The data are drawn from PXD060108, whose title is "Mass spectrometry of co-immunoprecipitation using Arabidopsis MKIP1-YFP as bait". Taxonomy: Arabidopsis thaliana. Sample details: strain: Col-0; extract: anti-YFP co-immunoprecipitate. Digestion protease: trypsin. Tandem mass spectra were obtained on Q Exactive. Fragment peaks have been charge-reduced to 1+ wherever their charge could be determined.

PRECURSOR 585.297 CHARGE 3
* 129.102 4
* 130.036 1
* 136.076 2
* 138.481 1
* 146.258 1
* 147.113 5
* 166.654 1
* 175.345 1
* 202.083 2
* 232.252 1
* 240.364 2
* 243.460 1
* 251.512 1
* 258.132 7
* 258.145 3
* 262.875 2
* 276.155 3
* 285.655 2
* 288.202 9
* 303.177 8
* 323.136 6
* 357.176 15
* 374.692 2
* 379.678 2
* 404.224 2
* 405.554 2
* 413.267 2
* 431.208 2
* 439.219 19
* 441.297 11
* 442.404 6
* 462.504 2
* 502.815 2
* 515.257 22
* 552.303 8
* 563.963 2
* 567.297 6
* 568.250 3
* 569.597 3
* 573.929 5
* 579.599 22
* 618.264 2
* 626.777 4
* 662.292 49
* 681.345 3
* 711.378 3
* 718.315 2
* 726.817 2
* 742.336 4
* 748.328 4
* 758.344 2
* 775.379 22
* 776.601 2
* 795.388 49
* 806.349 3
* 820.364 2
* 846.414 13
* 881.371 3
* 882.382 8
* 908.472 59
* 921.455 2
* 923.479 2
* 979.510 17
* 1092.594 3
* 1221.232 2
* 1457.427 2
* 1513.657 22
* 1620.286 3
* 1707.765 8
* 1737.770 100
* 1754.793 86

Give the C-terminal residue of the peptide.
Lysine [K].

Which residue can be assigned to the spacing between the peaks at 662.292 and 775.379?
The gap comes to 113.087. The residue that fits is leucine or isoleucine (L/I), residue mass 113.084.

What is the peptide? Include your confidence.
KSNGQM[+15.9949]LAINEIYEK, near certain, 99%

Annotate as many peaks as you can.
129.102 y1-H2O, 136.076 Imm-Y, 147.113 y1, 202.083 internal-SN, 258.132 b5^2, 258.145 y2-H2O, 276.155 y2, 323.136 b6-NH3^2, 357.176 internal-INE, 379.678 b7-NH3^2, 439.219 y3, 515.257 b5, 552.303 y4, 563.963 parent-CH4SO^3, 662.292 b6, 681.345 y5, 711.378 b7-CH4SO, 758.344 b7-NH3, 775.379 b7, 795.388 y6, 846.414 b8, 908.472 y7, 979.510 y8, 1092.594 y9

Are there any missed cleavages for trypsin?
1 missed: after K1.

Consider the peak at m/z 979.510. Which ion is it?
That peak, m/z 979.510, is y8: the last 8 residues (AINEIYEK), charge 1+.